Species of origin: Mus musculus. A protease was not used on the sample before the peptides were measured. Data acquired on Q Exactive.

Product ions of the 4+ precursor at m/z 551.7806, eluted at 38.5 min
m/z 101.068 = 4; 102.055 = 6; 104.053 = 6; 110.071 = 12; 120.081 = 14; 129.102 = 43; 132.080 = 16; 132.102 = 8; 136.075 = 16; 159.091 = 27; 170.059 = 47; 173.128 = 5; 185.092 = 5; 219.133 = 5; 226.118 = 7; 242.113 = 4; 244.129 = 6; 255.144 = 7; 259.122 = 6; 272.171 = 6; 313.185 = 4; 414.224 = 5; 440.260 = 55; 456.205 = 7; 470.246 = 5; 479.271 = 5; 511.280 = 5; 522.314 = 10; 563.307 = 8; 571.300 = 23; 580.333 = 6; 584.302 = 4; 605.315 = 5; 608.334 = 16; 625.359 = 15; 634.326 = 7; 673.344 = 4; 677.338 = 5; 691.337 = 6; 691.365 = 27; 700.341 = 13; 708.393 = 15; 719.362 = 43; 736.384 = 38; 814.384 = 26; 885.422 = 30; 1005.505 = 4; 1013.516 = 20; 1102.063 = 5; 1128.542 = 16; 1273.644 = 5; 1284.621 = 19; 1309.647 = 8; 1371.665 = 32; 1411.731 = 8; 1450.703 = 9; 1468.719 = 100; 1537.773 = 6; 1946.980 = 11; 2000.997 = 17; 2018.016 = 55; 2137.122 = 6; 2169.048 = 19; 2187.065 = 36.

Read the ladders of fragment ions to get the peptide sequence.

The precursor has m/z 551.7806 and charge 4+, which gives a neutral mass of 2203.093 Da.

Reading the y ions from the C-terminus, with water plus a proton (19.018) as the start:
y2 272.171: +253.153 = a mass that would fit P + R
y4 440.260: +168.089 = a mass that would fit A + P
y5 571.300: +131.040 = M
y6 700.341: +129.041 = E
y7 814.384: +114.043 = N
y8 885.422: +71.038 = A
y9 1013.516: +128.094 = K
y10 1128.542: +115.026 = D
y12 1284.621: +156.079 = a mass that would fit G + V
y13 1371.665: +87.044 = S
y14 1468.719: +97.054 = P
y ion 1946.980: +478.261 = an open gap
y ion 2018.016: +71.036 = A
The whole peptide (MH+) lies 186.08 above the last y ion, matching W

b fragments, read from the N-terminus, starting with one proton (1.007):
b ion 414.224: +413.217 = an open gap
b ion 511.280: +97.056 = P
b ion 608.334: +97.054 = P
b ion 736.384: +128.050 = Q

From b 414.224, y 1946.980 and the neutral mass: 156.10 = R

Result: WARPPQPS[gap 156.079]DKANEM[gap 168.089][gap 253.153], incomplete where a mass is shown.

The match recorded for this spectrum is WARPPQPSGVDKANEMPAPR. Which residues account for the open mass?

GV weighs 156.090, for the gap of 156.079.
PA weighs 168.090, for the gap of 168.089.
PR weighs 253.154, for the gap of 253.153.
Whole peptide: calculated 2203.096 Da, measured 2203.093.

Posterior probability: 99%
Ions assigned: imm. E 102.055, imm. M 104.053, imm. W 159.091, internal PS 185.092, internal PQ 226.118, internal PSG 242.113, internal DK 244.129, y2-NH3 255.144, y2 272.171, b3 414.224, y4 440.260, internal PSGVD 456.205, internal RPPQ 479.271, b4 511.280, y5 571.300, a5 580.333, internal PSGVDK 584.302, b5 608.334, y19^3+ 673.344, b19^3+ 677.338, y6 700.341, a6 708.393, b6-NH3 719.362, b6 736.384, y7 814.384, y8 885.422, y9 1013.516, y10 1128.542, y12 1284.621, y13 1371.665, y14-H2O 1450.703, y14 1468.719, y18 1946.980, y19-NH3 2000.997, y19 2018.016